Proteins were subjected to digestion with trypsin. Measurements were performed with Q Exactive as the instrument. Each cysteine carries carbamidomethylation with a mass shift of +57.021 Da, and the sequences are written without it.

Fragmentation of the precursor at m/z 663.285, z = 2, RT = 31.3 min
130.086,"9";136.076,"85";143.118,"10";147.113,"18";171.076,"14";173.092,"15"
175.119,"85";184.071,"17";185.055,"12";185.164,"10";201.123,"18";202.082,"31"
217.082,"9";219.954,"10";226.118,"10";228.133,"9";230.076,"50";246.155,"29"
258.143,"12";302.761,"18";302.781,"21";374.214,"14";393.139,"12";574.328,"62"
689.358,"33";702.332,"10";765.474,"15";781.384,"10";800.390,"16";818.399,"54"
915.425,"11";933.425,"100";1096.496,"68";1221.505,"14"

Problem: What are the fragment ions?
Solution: 175.119 y1 | 246.155 y2 | 374.214 y3 | 574.328 y5 | 689.358 y6 | 818.399 y7 | 933.425 y8 | 1096.496 y9 | 230.076 b2 | 393.139 b3 | 800.390 y7-H2O | 202.082 a2 | 201.123 internal-SL | 136.076 imm(Y)

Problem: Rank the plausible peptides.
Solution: NDYDEDSLQAR 99%

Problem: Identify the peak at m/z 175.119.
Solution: That peak, m/z 175.119, is y1: the last residue (R), charge 1+.

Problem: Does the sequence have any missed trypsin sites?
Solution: None present.